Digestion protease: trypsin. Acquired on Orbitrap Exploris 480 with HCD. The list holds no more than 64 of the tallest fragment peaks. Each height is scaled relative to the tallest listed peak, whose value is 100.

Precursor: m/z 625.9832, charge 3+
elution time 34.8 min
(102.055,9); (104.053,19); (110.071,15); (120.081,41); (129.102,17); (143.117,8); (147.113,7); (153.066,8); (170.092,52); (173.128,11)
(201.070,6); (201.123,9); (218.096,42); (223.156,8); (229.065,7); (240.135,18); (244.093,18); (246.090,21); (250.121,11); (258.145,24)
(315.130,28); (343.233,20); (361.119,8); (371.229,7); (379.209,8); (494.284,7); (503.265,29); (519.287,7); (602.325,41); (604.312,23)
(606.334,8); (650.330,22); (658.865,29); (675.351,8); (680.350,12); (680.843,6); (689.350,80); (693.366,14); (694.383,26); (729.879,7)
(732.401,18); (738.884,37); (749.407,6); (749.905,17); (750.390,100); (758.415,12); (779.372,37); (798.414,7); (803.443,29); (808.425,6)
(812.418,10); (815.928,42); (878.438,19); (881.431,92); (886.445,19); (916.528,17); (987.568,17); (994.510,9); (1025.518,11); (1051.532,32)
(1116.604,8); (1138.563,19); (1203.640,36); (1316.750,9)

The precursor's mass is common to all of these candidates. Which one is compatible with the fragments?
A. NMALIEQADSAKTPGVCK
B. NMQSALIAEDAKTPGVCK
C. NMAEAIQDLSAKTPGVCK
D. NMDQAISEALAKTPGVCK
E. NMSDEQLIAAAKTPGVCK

Answer: D

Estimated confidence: confident, 99%
Marked peaks:
E immonium: 102.055
M immonium: 104.053
y1-H2O: 129.102
y1: 147.113
internal-IS-CO: 173.128
internal-IS: 201.123
a2: 218.096
b2-NH3: 229.065
internal-DQ: 244.093
b2: 246.090
y2: 250.121
internal-DQA: 315.130
b3: 361.119
y10 2+: 494.284
y5: 503.265
y12 2+: 602.325
y6: 604.312
y13 2+: 658.865
y14 2+: 694.383
y7: 732.401
y15-H2O 2+: 749.407
y15-NH3 2+: 749.905
y15 2+: 758.415
y8: 803.443
y16 2+: 815.928
y9: 916.528
y10: 987.568
y11: 1116.604
y12: 1203.640
Probable second peptide in the scan: HIYRHTPTLEEVFVEMTRKD, 4+, precursor 626.07. Ions: y4 519.287, y5 650.330, y6 779.372, b6 808.425, y7 878.438